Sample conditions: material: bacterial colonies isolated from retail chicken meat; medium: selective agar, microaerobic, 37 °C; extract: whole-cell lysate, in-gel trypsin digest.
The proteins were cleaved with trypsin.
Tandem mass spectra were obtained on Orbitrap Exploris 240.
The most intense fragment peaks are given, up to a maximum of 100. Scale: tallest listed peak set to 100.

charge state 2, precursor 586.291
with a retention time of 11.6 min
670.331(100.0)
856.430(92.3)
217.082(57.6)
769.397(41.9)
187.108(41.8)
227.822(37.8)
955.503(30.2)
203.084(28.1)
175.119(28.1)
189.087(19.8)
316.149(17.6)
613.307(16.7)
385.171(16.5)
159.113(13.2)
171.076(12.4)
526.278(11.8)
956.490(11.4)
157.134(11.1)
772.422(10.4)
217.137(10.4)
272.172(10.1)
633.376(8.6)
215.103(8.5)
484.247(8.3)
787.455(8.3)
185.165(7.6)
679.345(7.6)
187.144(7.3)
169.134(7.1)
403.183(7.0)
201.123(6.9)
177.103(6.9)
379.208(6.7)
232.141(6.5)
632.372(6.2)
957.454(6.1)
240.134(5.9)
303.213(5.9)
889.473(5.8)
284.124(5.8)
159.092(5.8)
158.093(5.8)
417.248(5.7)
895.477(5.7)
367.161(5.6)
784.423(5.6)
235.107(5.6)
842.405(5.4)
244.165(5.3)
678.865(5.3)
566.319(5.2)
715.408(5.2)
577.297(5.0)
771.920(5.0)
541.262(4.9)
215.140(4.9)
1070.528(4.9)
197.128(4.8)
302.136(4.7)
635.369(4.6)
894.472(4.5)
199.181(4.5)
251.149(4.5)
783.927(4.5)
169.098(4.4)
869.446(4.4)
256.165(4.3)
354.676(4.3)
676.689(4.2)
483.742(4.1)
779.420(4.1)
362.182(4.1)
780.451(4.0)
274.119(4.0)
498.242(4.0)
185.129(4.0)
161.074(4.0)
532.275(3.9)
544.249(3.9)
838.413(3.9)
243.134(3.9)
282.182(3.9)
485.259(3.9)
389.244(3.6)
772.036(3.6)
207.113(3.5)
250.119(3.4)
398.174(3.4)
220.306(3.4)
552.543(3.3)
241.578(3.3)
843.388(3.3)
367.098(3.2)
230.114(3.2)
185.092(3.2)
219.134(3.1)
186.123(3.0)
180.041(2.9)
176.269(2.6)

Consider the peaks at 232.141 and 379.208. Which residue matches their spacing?
Spacing 147.067 -> phenylalanine (F), residue mass 147.068.

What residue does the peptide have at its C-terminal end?
That is arginine (R).

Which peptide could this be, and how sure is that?
1) TDVSVGSFFGR | 99%

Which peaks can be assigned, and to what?
158.093 -> y_1-NH3 | 159.113 -> internal VS-CO | 169.098 -> internal VS-H2O | 175.119 -> y_1 | 187.108 -> internal VS | 189.087 -> a_2 | 207.113 -> internal SF-CO | 215.103 -> internal DV | 217.082 -> b_2 | 232.141 -> y_2 | 235.107 -> internal SF | 284.124 -> internal DVS-H2O | 302.136 -> internal DVS | 316.149 -> b_3 | 362.182 -> y_3-NH3 | 379.208 -> y_3 | 385.171 -> b_4-H2O | 403.183 -> b_4 | 526.278 -> y_4 | 541.262 -> b_6-H2O | 613.307 -> y_5 | 670.331 -> y_6 | 769.397 -> y_7 | 838.413 -> y_8-H2O | 856.430 -> y_8 | 955.503 -> y_9 | 1070.528 -> y_10

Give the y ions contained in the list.
y1, y2, y3, y4, y5, y6, y7, y8, y9 and y10.

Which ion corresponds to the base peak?
Ion y_6 is the peak at m/z 670.331: the last 6 residues (GSFFGR), charge 1+.

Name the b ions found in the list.
b2, b3 and b4.

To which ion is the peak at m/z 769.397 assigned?
Peak m/z 769.397 -> y_7: the last 7 residues (VGSFFGR), charge 1+.